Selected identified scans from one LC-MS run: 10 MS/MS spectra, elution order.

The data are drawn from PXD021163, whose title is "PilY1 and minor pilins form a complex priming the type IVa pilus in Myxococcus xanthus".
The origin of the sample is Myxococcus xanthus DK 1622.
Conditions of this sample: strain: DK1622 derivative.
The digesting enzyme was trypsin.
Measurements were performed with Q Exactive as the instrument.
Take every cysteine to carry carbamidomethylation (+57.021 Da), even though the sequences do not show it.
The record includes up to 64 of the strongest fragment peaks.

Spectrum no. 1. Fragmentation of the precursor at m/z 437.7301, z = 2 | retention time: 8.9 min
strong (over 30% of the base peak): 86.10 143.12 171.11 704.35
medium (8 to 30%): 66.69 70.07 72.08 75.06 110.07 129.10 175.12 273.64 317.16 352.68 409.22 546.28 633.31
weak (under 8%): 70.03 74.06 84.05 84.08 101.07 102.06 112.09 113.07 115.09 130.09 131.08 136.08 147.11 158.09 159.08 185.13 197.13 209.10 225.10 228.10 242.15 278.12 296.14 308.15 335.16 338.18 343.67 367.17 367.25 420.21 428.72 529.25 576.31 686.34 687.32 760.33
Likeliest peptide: GIASHAYR
Posterior probability: 0.99
Mods: none
Cleavages seen: 6 of 7
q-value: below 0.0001
Assigned peaks: 86.10 [imm. L/I] | 110.07 [imm. H] | 112.09 [imm. R-NH3] | 131.08 [int(AS-CO)] | 136.08 [imm. Y] | 143.12 [a2+] | 158.09 [y1-NH3+] | 159.08 [int(AS)] | 171.11 [b2+] | 175.12 [y1+] | 185.13 [int(IA)] | 209.10 [int(HA)] | 225.10 [int(SH)] | 242.15 [b3+] | 273.64 [y4++] | 278.12 [int(ASH-H2O)] | 296.14 [int(ASH)] | 308.15 [y5-H2O++] | 317.16 [y5++] | 338.18 [y2+] | 343.67 [y6-H2O++] | 352.68 [y6++] | 367.17 [int(ASHA)] | 409.22 [y3+] | 428.72 [prec-H2O++] | 529.25 [y4-NH3+] | 546.28 [y4+] | 633.31 [y5+] | 686.34 [y6-H2O+] | 687.32 [y6-NH3+] | 704.35 [y6+]

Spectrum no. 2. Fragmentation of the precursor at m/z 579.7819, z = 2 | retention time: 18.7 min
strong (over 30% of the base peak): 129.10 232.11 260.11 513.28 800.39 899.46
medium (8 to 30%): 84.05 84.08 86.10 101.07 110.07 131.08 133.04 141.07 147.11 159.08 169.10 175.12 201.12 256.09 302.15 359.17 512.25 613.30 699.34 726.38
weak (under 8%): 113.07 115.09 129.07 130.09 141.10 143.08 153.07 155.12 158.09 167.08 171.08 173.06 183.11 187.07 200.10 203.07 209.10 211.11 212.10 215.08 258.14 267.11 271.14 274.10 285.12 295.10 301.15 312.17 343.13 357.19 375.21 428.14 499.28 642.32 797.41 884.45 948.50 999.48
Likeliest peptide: CVVTGEPSPGR
Posterior probability: 0.99
Mods: only the fixed ones
Cleavages seen: 6 of 10
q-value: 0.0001
Assigned peaks: 84.05 [imm. E-H2O] | 133.04 [a1+] | 158.09 [y1-NH3+] | 175.12 [y1+] | 183.11 [int(VT-H2O)] | 187.07 [int(GE)] | 201.12 [int(VT)] | 232.11 [a2+] | 258.14 [int(VTG)] | 260.11 [b2+] | 312.17 [y3-NH3+] | 359.17 [b3+] | 513.28 [y5+] | 642.32 [y6+] | 699.34 [y7+] | 800.39 [y8+] | 899.46 [y9+]
Further peaks fit a co-eluting peptide: GTDSAITYSSR/2 at m/z 579.28, with 159.08 [b2+] | 274.10 [b3+] | 512.25 [y4+] | 613.30 [y5+] | 726.38 [y6+] | 884.45 [y8+] | 999.48 [y9+]

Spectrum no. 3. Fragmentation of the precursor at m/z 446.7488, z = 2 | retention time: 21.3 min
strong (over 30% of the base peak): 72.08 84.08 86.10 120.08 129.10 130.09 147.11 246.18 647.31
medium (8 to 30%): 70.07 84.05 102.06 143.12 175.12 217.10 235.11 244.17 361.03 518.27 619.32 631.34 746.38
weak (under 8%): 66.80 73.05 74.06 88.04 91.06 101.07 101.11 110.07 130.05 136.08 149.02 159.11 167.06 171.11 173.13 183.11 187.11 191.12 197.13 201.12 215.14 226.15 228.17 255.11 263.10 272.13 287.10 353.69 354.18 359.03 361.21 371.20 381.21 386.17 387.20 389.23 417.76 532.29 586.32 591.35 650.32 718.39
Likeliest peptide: DRVFEVK
Posterior probability: 0.99
Mods: none
Cleavages seen: 6 of 6
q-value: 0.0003
Assigned peaks: 72.08 [imm. V] | 84.05 [imm. E-H2O] | 84.08 [imm. K-NH3] | 88.04 [a1+] | 101.11 [imm. K] | 102.06 [imm. E] | 120.08 [imm. F] | 129.10 [y1-H2O+] | 130.09 [y1-NH3+] | 147.11 [y1+] | 228.17 [y2-H2O+] | 246.18 [y2+] | 255.11 [b2-NH3+] | 272.13 [b2+] | 354.18 [b3-NH3+] | 371.20 [b3+] | 389.23 [y6++] | 518.27 [b4+] | 532.29 [int(RVFE)] | 619.32 [a5+] | 647.31 [b5+] | 718.39 [a6+] | 746.38 [b6+]

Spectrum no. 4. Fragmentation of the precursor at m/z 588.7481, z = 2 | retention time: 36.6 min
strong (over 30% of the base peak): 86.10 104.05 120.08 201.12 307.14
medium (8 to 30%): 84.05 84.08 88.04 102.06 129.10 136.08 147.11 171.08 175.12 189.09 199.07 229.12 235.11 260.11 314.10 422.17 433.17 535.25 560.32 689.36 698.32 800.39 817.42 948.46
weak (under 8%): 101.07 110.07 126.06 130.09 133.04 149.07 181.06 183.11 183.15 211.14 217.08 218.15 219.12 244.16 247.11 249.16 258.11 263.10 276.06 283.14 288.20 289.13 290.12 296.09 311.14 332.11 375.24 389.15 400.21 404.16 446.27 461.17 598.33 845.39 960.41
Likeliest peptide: ESDFYIDCK
Posterior probability: 0.99
Mods: only the fixed ones
Cleavages seen: 7 of 8
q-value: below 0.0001
Assigned peaks: 84.05 [imm. E-H2O] | 84.08 [imm. K-NH3] | 86.10 [imm. L/I] | 88.04 [imm. D] | 102.06 [a1+] | 120.08 [imm. F] | 129.10 [y1-H2O+] | 130.09 [y1-NH3+] | 133.04 [imm. C(cam)] | 136.08 [imm. Y] | 147.11 [y1+] | 189.09 [a2+] | 199.07 [b2-H2O+] | 217.08 [b2+] | 235.11 [int(DF-CO)] | 263.10 [int(DF)] | 276.06 [int(DC)] | 283.14 [int(FY-CO)] | 289.13 [y2-H2O+] | 290.12 [y2-NH3+] | 307.14 [y2+] | 311.14 [int(FY)] | 314.10 [b3-H2O+] | 332.11 [b3+] | 389.15 [int(IDC)] | 404.16 [y3-H2O+] | 422.17 [y3+] | 461.17 [b4-H2O+] | 535.25 [y4+] | 698.32 [y5+] | 845.39 [y6+] | 960.41 [y7+]
Further peaks fit a co-eluting peptide: DLMQENASLR/2 at m/z 588.79, with 175.12 [y1+] | 229.12 [b2+] | 288.20 [y2+] | 375.24 [y3+] | 446.27 [y4+] | 560.32 [y5+] | 689.36 [y6+] | 817.42 [y7+] | 948.46 [y8+]

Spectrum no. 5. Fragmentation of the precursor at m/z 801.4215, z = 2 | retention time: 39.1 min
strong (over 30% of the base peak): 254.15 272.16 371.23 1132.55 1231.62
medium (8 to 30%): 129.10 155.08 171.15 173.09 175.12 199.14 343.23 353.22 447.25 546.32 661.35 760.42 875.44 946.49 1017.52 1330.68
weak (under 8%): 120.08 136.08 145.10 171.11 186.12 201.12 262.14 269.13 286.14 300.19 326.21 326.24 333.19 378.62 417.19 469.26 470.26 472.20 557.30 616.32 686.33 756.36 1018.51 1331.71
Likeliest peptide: ATVVVDAADVDVGKDK
Posterior probability: 0.99
Mods: none
Cleavages seen: 12 of 15
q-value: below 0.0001
Assigned peaks: 129.10 [y1-H2O+] | 145.10 [a2+] | 155.08 [b2-H2O+] | 171.15 [int(VV-CO)] | 173.09 [b2+] | 186.12 [int(GK)] | 199.14 [int(VV)] | 201.12 [int(TV)] | 254.15 [b3-H2O+] | 262.14 [y2+] | 272.16 [b3+] | 286.14 [int(VDA)] | 300.19 [int(TVV)] | 343.23 [a4+] | 353.22 [b4-H2O+] | 371.23 [b4+] | 447.25 [y4+] | 546.32 [y5+] | 616.32 [y12++] | 661.35 [y6+] | 760.42 [y7+] | 875.44 [y8+] | 946.49 [y9+] | 1017.52 [y10+] | 1132.55 [y11+] | 1231.62 [y12+] | 1330.68 [y13+]

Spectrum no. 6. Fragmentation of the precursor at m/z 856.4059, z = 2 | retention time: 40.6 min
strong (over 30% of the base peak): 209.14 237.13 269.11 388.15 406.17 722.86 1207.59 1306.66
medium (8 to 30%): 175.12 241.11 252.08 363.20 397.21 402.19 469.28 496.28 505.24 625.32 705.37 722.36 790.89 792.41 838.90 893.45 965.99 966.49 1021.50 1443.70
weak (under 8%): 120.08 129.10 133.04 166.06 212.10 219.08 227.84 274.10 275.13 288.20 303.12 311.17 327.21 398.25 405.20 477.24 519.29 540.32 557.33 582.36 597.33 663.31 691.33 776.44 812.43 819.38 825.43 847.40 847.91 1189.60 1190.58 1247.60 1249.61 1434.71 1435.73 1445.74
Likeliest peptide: MHHVWQTSWGVSTR
Posterior probability: 0.90
Mods: none
Cleavages seen: 11 of 13
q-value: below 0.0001
Assigned peaks: 175.12 [y1+] | 209.14 [int(HV-CO)] | 237.13 [int(HV)] | 241.11 [a2+] | 269.11 [b2+] | 275.13 [int(HH)] | 363.20 [y3+] | 388.15 [b3-H2O+] | 406.17 [b3+] | 477.24 [a4+] | 505.24 [b4+] | 519.29 [y5+] | 691.33 [b5+] | 705.37 [y6+] | 722.36 [y12++] | 722.86 [y12++ isotope] | 790.89 [y13++] | 792.41 [y7+] | 819.38 [b6+] | 847.40 [prec-H2O++] | 847.91 [prec-NH3++] | 893.45 [y8+] | 1021.50 [y9+] | 1190.58 [y10-NH3+] | 1207.59 [y10+] | 1306.66 [y11+] | 1443.70 [y12+]

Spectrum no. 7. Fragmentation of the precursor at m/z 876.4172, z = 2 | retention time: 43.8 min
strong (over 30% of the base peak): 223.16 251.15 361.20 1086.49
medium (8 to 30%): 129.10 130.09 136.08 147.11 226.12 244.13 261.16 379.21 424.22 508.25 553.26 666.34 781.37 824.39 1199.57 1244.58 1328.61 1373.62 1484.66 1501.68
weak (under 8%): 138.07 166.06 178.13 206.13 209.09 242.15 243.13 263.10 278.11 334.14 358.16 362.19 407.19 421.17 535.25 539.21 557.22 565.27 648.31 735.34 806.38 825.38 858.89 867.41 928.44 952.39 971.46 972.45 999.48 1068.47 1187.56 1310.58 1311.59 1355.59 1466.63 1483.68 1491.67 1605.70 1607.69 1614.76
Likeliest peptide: HLQEGTSAFDIEYNK
Posterior probability: 0.99
Mods: none
Cleavages seen: 13 of 14
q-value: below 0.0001
Assigned peaks: 129.10 [y1-H2O+] | 130.09 [y1-NH3+] | 136.08 [imm. Y] | 147.11 [y1+] | 223.16 [a2+] | 242.15 [int(LQ)] | 244.13 [y2-NH3+] | 251.15 [b2+] | 261.16 [y2+] | 263.10 [int(FD)] | 278.11 [int(YN)] | 334.14 [int(AFD)] | 358.16 [int(DIE)] | 361.20 [b3-H2O+] | 379.21 [b3+] | 407.19 [y3-NH3+] | 424.22 [y3+] | 508.25 [b4+] | 535.25 [y4-H2O+] | 553.26 [y4+] | 565.27 [b5+] | 648.31 [b6-H2O+] | 666.34 [y5+] | 735.34 [b7-H2O+] | 781.37 [y6+] | 806.38 [b8-H2O+] | 824.39 [b8+] | 867.41 [prec-H2O++] | 928.44 [y7+] | 971.46 [b9+] | 999.48 [y8+] | 1068.47 [b10-H2O+] | 1086.49 [b10+] | 1187.56 [y10+] | 1199.57 [b11+] | 1244.58 [y11+] | 1311.59 [b12-NH3+] | 1328.61 [b12+] | 1373.62 [y12+] | 1484.66 [y13-NH3+] | 1491.67 [b13+] | 1501.68 [y13+] | 1614.76 [y14+]

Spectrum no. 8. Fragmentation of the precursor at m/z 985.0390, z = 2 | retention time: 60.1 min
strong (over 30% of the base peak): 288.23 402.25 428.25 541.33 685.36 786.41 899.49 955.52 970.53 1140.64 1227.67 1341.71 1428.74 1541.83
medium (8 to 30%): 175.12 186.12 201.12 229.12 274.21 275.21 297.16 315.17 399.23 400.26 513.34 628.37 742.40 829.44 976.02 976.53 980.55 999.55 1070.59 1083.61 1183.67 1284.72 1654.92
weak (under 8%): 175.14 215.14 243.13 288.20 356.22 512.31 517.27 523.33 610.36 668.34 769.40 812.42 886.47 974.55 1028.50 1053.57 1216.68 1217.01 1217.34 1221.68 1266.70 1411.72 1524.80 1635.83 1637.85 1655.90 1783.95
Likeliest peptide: GKELLSNSGLAITPADNLR
Posterior probability: 0.99
Mods: none
Cleavages seen: 16 of 18
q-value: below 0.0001
Assigned peaks: 175.12 [y1+] | 186.12 [b2+] | 201.12 [int(LS)] | 215.14 [int(IT)] | 243.13 [int(EL)] | 288.20 [y2+] | 297.16 [b3-H2O+] | 315.17 [b3+] | 356.22 [int(ELL)] | 400.26 [a4+] | 402.25 [y3+] | 428.25 [b4+] | 513.34 [a5+] | 517.27 [y4+] | 523.33 [b5-H2O+] | 541.33 [b5+] | 610.36 [b6-H2O+] | 628.37 [b6+] | 668.34 [y6-NH3+] | 685.36 [y6+] | 786.41 [y7+] | 812.42 [b8-NH3+] | 829.44 [b8+] | 886.47 [b9+] | 899.49 [y8+] | 970.53 [y9+] | 976.53 [prec-NH3++] | 999.55 [b10+] | 1070.59 [b11+] | 1083.61 [y10+] | 1140.64 [y11+] | 1183.67 [b12+] | 1227.67 [y12+] | 1266.70 [b13-H2O+] | 1284.72 [b13+] | 1341.71 [y13+] | 1411.72 [y14-NH3+] | 1428.74 [y14+] | 1524.80 [y15-NH3+] | 1541.83 [y15+] | 1654.92 [y16+] | 1783.95 [y17+]

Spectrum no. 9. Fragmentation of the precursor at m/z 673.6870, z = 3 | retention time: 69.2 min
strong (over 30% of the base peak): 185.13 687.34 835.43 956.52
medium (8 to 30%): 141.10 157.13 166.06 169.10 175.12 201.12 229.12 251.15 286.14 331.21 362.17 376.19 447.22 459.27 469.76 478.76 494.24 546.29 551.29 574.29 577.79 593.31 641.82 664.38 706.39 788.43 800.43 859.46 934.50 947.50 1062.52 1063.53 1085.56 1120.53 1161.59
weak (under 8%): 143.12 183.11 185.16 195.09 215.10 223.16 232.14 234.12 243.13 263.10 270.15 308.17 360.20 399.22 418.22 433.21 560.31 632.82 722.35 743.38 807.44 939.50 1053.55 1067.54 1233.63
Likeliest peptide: GHLADVLEVEPATLDVQGR
Posterior probability: 0.99
Mods: none
Cleavages seen: 15 of 18
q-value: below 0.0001
Assigned peaks: 141.10 [int(PA-CO)] | 169.10 [int(PA)] | 175.12 [y1+] | 195.09 [b2+] | 201.12 [int(EV-CO)] | 215.10 [int(DV)] | 223.16 [int(HL-CO)] | 229.12 [int(EV)] | 232.14 [y2+] | 243.13 [int(LE)] | 251.15 [int(HL)] | 270.15 [int(PAT)] | 286.14 [int(ADV)] | 308.17 [b3+] | 360.20 [y3+] | 418.22 [b8++] | 459.27 [y4+] | 469.76 [y9-H2O++] | 478.76 [y9++] | 494.24 [b5+] | 574.29 [y5+] | 593.31 [b6+] | 706.39 [b7+] | 788.43 [y7+] | 807.44 [a8+] | 835.43 [b8+] | 859.46 [y8+] | 934.50 [b9+] | 956.52 [y9+] | 1067.54 [y10-H2O+] | 1085.56 [y10+]
Further peaks fit a co-eluting peptide: IAVDFLPSGDGVR/2 at m/z 673.36, with 185.13 [b2+] | 331.21 [y3+] | 399.22 [b4+] | 546.29 [b5+] | 687.34 [y7+] | 800.43 [y8+] | 947.50 [y9+] | 1062.52 [y10+] | 1161.59 [y11+]

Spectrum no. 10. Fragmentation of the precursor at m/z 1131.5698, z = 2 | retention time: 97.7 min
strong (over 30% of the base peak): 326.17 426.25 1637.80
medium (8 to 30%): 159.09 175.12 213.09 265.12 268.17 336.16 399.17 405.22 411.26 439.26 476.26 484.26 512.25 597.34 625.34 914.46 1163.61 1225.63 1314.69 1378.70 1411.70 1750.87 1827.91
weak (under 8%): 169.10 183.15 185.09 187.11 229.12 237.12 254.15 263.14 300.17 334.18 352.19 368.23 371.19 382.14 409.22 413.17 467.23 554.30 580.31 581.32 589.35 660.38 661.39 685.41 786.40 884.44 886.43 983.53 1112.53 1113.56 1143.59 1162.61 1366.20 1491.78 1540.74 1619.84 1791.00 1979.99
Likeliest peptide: WPDLLPEADIEVCAVQPPGR
Posterior probability: 0.99
Mods: only the fixed ones
Cleavages seen: 10 of 19
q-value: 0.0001
Assigned peaks: 159.09 [imm. W] | 175.12 [y1+] | 185.09 [int(PD-CO)] | 213.09 [int(PD)] | 229.12 [int(DL)] | 326.17 [int(PDL)] | 399.17 [b3+] | 409.22 [y4-NH3+] | 413.17 [int(PEAD)] | 426.25 [y4+] | 439.26 [int(PDLL)] | 484.26 [a4+] | 512.25 [b4+] | 554.30 [y5+] | 597.34 [a5+] | 625.34 [b5+] | 884.44 [y8+] | 1225.63 [y11+] | 1378.70 [b12+] | 1411.70 [y13+] | 1540.74 [y14+] | 1637.80 [y15+] | 1750.87 [y16+]